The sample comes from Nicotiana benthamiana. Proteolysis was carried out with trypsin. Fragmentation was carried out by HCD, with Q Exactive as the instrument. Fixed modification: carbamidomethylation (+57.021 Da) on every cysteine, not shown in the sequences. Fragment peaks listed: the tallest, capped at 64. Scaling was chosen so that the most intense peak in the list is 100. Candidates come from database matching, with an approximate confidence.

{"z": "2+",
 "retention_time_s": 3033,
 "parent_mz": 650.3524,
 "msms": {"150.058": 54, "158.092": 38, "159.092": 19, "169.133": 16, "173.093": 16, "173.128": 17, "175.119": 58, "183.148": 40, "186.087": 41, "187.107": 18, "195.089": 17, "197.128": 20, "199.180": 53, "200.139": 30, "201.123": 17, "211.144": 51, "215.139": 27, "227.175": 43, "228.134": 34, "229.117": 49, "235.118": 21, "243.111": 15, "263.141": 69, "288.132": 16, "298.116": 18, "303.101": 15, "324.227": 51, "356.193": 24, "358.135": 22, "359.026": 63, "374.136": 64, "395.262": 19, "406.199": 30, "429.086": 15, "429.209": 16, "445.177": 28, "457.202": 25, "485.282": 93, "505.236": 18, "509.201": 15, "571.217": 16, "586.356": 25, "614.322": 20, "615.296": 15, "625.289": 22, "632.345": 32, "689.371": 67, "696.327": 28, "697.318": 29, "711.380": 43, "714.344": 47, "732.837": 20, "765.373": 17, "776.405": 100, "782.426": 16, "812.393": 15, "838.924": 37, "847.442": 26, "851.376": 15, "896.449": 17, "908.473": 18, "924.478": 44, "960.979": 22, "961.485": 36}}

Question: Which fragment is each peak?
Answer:
* 150.058 = y1 +M
* 263.141 = y2 +L
* 586.356 = y5 +PLL
* 186.087 = b2 +NA
* 358.135 = b4 +DG
* 457.202 = b5 +V
* 714.344 = b8 +SVA
* 924.478 = b10 +PL
* 625.289 = b7-H2O
* 696.327 = b8-H2O
* 697.318 = b8-NH3
* 158.092 = a2
* 429.209 = a5
* 324.227 = PLL internal
* 395.262 = APLL internal

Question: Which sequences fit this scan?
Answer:
1. NADGVSVAPLLLM 0.99

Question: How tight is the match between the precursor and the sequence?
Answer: The error is -0.1 ppm, given a calculated m/z of 650.3525.

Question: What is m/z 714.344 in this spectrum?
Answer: At m/z 714.344 the ion is b8, which denotes the first 8 residues (NADGVSVA), charge 1+.

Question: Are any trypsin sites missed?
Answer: There are none.

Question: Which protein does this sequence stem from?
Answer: Caffeic acid 3-O-methyltransferase (LOC104210365, A0A1U7UN20, Nicotiana sylvestris), residues 118 to 130 (other genes whose proteins hold it: 2).